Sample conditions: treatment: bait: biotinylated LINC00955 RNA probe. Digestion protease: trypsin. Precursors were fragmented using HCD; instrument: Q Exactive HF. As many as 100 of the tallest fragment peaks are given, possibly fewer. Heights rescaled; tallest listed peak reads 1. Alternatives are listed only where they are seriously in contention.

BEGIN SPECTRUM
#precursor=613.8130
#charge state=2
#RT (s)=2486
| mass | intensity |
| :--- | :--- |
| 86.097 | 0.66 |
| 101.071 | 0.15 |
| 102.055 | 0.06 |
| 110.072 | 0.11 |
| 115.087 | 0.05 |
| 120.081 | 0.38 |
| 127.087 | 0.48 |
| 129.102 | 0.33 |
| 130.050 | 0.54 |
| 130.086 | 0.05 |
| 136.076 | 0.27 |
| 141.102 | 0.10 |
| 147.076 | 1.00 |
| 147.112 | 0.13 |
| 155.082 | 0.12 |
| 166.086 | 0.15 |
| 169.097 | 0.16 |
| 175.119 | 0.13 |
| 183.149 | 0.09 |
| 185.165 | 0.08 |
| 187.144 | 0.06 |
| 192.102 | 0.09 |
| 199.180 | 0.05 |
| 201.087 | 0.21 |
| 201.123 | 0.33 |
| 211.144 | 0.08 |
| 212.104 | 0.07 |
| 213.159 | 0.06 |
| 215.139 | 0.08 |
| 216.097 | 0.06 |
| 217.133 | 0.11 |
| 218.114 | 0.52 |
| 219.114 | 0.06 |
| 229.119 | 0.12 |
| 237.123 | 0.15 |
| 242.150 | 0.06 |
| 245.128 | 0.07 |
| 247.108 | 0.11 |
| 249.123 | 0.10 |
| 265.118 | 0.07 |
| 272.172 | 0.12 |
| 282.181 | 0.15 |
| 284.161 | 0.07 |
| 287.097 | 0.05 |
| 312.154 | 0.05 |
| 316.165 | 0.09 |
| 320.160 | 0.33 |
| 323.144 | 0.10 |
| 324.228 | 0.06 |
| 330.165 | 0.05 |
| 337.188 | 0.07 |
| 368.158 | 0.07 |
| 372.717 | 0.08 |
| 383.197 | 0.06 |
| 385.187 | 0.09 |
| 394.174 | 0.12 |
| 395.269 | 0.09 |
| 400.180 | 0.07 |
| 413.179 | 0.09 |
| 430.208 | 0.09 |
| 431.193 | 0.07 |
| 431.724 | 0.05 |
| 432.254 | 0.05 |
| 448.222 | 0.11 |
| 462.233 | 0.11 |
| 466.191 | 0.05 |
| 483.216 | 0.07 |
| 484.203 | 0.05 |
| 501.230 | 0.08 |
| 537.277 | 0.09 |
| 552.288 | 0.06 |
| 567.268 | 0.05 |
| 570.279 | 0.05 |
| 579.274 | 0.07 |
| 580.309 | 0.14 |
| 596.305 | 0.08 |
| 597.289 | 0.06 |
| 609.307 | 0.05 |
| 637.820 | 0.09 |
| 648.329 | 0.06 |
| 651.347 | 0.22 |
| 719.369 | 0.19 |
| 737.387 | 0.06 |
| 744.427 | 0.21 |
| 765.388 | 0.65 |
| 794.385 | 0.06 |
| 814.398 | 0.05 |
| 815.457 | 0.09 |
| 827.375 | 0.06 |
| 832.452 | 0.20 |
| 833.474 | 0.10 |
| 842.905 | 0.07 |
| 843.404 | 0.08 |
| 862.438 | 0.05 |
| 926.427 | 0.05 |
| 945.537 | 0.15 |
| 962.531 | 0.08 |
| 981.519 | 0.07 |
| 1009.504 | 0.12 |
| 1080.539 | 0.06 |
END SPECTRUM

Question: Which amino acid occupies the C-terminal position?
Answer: The residue is glutamine (Q).

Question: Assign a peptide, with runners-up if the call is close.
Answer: DITIHANPFAQ
Confidence: 99%

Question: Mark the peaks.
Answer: 86.097 immonium L/I; 101.071 immonium Q; 110.072 immonium H; 120.081 immonium F; 130.050 y1-NH3; 147.076 y1; 187.144 int. IT-CO; 201.087 y2-NH3; 201.123 a2; 212.104 int. NP; 215.139 int. IT; 217.133 int. PF-CO; 218.114 y2; 219.114 int. FA; 229.119 b2; 245.128 int. PF; 312.154 b3-H2O; 316.165 int. PFA; 323.144 int. HAN; 330.165 b3; 383.197 b7 2+; 430.208 int. ANPF; 431.724 b8 2+; 462.233 y4; 580.309 b5; 651.347 b6; 765.388 b7; 862.438 b8; 981.519 a9; 1009.504 b9; 1080.539 b10
Likely co-fragmented peptide: APILIATDVASR/2 at m/z 613.86, with 169.097 b2; 175.119 y1; 282.181 b3; 432.254 y4; 648.329 y6; 719.369 y7; 832.452 y8; 945.537 y9